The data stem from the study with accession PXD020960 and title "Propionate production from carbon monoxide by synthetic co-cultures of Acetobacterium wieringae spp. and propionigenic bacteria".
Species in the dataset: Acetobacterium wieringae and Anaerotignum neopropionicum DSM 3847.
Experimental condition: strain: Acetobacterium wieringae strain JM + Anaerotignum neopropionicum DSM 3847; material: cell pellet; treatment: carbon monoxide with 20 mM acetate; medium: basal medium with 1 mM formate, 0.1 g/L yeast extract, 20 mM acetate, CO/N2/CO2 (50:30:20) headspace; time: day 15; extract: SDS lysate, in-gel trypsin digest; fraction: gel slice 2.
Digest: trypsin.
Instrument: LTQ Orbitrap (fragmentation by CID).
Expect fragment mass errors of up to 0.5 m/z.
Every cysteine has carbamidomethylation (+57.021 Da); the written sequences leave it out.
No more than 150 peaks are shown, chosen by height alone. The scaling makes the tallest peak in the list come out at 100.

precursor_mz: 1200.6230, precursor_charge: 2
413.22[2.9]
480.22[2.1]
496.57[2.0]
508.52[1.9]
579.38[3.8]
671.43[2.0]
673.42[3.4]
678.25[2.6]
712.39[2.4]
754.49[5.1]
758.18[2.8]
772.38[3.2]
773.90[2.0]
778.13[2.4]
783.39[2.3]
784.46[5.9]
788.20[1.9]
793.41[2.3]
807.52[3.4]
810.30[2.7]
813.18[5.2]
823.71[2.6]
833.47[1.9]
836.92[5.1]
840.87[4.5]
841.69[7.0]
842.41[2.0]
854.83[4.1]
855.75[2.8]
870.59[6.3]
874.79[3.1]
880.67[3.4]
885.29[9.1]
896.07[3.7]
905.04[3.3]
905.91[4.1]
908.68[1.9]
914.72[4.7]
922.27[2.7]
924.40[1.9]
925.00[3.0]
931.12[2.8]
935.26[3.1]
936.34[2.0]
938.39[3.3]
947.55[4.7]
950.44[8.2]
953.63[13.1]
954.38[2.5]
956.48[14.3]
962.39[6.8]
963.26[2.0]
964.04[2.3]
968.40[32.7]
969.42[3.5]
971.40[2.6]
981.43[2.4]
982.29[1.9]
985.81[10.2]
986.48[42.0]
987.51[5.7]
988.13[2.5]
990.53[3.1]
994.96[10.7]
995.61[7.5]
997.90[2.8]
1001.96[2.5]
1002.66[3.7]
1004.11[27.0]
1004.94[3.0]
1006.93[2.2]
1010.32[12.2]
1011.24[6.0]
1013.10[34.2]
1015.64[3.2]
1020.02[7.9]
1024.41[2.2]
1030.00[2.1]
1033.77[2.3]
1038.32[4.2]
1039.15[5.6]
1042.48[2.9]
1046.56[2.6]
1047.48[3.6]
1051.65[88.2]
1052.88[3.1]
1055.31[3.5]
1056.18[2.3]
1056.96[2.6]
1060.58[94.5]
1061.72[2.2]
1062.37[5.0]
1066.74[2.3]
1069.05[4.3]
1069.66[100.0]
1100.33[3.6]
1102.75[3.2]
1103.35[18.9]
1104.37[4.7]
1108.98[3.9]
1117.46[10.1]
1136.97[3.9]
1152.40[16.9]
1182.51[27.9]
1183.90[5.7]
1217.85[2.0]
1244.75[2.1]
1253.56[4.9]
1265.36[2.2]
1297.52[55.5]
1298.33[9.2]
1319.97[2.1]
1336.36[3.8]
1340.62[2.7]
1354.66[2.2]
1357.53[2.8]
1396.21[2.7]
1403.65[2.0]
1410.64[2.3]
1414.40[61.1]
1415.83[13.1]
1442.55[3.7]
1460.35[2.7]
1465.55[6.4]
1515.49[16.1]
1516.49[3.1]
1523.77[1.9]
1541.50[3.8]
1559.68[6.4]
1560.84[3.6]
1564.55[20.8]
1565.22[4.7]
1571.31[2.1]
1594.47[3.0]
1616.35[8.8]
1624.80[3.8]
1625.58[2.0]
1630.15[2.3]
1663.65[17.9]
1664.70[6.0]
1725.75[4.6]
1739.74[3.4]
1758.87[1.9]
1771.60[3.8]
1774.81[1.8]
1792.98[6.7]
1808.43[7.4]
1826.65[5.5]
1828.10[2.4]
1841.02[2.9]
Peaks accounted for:
885.29,b8
935.26,y8
936.34,y8 M+1
968.40,b9-H2O
969.42,b9-H2O M+1
986.48,b9
987.51,b9 M+1
1013.10,b19++
1055.31,a10
1060.58,b20-H2O++
1069.66,b20++
1103.35,y10
1104.37,y10 M+1
1182.51,b11
1297.52,b12
1298.33,b12 M+1
1414.40,y13
1465.55,b14
1515.49,y14
1516.49,y14 M+1
1564.55,b15
1616.35,y15
1663.65,b16
1664.70,b16 M+1
Proposed sequence: IYLDHAATTPVDPAVVETMLPF, good
Modifications: none
Mass error: +9.6 ppm
Share of listed intensity explained: 49%
Backbone bonds with an ion: 10 of 21
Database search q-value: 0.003